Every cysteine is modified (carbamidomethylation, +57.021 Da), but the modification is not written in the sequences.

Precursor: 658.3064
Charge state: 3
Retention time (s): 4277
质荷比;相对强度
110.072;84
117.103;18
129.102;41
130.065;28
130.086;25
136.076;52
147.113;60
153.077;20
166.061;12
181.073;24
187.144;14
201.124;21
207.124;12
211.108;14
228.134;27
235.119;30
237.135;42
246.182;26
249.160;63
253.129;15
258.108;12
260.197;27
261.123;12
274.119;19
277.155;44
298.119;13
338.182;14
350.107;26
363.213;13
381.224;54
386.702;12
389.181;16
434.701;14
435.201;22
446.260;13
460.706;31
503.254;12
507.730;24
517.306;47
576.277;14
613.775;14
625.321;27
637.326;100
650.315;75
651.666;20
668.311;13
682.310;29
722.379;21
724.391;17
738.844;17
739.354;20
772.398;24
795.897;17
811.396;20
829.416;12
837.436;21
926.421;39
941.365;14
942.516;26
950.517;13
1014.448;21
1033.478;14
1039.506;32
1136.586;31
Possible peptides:
1) VQWM[+15.9949]HIDM[+15.9949]AGPVWNEK	high
Modified residues: oxidation on M4 and oxidation on M8 | Monoisotopic mass: 1971.8971 Da | Precursor mass error: +0.1 ppm | Backbone bonds with an ion: 7 of 15
Labelled peaks: 110.072 Imm-H | 129.102 y1-H2O | 130.086 y1-NH3 | 147.113 y1 | 211.108 b2-NH3 | 228.134 b2 | 386.702 y6^2 | 576.277 y4 | 772.398 y6 | 811.396 b6 | 829.416 y7 | 926.421 b7

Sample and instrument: Species: Arabidopsis thaliana. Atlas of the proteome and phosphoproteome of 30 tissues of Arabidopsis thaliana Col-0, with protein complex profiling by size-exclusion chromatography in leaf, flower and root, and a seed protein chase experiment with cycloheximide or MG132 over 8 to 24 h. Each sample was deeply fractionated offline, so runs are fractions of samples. Conditions of this sample: strain: Columbia-0; genotype: wild type. Cleaved with trypsin. Instrument: Q Exactive HF; fragmentation: HCD.